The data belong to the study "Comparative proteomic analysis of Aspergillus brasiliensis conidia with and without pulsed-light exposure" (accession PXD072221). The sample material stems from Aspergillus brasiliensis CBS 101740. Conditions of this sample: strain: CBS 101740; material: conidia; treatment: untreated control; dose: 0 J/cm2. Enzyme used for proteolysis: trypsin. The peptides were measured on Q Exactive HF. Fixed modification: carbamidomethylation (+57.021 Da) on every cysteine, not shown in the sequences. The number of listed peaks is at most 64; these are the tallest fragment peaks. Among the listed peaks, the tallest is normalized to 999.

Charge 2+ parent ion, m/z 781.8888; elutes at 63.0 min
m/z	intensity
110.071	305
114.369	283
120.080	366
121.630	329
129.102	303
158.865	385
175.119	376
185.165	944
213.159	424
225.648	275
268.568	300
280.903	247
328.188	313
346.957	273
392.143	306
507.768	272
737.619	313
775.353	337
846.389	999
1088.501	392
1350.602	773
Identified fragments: 175.119 y(1), 775.353 y(6), 846.389 y(7), 1088.501 y(9), 1350.602 y(11), 213.159 b(2), 328.188 b(3), 185.165 a(2), 392.143 internal-DFE, 120.080 immonium F
Matches:
- IVDFEIAVENEER: 0.99
Chemical formula: C68H107N17O25; Mass error: +0.4 ppm; Matched intensity: 61%; Bond coverage: 6 of 12; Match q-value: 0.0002; Protein: GOLD domain-containing protein (ASPBRDRAFT_45714, A0A1L9UCM1); Location: 108-120; Organism: Aspergillus brasiliensis; Observed mass: 1561.763 Da